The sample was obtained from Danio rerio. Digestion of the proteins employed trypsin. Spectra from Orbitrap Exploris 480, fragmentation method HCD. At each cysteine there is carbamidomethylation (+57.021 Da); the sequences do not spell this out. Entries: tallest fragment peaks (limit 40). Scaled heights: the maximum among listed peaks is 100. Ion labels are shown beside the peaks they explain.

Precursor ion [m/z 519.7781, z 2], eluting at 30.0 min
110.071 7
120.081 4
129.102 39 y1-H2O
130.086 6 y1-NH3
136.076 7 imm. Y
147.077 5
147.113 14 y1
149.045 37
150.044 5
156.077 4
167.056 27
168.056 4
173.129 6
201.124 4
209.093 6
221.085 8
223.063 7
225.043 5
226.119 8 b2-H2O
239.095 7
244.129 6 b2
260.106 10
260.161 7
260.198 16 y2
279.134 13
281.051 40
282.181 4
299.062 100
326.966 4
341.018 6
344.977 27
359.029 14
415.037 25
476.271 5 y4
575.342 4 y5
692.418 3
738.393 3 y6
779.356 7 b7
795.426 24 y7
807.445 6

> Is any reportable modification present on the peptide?
None to report.

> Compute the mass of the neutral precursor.
Evaluating 2 × (m/z − 1.00728) gives 1037.542 Da.

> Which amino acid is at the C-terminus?
Lysine, symbol K.

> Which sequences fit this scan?
1. DKGYVTDIK | almost certain, 99%